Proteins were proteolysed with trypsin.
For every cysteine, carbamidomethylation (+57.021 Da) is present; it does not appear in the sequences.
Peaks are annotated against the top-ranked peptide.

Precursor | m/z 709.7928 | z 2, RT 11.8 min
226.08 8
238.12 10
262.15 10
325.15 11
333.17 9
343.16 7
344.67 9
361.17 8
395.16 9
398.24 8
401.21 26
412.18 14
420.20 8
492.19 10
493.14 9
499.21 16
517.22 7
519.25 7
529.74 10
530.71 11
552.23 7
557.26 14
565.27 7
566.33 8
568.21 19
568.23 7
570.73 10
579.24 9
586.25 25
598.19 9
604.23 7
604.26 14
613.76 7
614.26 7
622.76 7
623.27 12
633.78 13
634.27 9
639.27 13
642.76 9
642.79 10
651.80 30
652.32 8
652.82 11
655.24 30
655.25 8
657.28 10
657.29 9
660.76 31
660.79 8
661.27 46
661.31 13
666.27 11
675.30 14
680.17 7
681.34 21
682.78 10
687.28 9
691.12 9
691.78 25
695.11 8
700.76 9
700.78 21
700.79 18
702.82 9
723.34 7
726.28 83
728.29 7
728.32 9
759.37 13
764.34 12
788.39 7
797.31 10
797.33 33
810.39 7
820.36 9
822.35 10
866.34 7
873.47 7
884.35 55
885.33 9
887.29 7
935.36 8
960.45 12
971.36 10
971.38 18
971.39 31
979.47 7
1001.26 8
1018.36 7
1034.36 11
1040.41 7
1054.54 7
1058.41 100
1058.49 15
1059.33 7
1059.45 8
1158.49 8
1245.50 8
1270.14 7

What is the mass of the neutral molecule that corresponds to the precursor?
The value is 1417.571 Da, the product of (m/z − 1.00728) and 2.

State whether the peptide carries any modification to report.
Yes, it has phosphorylation on S11.

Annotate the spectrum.
401.21 y3 +PER
568.21 y4 +S[Phospho]
655.25 y5 +S
726.28 y6 +A
797.31 y7 +A
884.35 y8 +S
971.38 y9 +S
1058.41 y10 +S
579.24 y11(2+) +V
622.76 y12(2+) +S
666.27 y13(2+) +S
361.17 b4
764.34 b9
1018.36 b11 +SS[Phospho]
557.26 y5-H3PO4
866.34 y8-H2O
960.45 y10-H3PO4
1040.41 y10-H2O
570.73 y11-NH3(2+)
613.76 y12-H2O(2+)
614.26 y12-NH3(2+)
657.28 y13-H2O(2+)
343.16 b4-H2O
517.22 b6-H2O
604.26 b7-H2O
675.30 b8-H2O
660.79 precursor-H3PO4(2+)
700.79 precursor-H2O(2+)

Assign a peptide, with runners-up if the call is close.
SSSVSSSAASS[Phospho]PER
Estimated probability: 0.98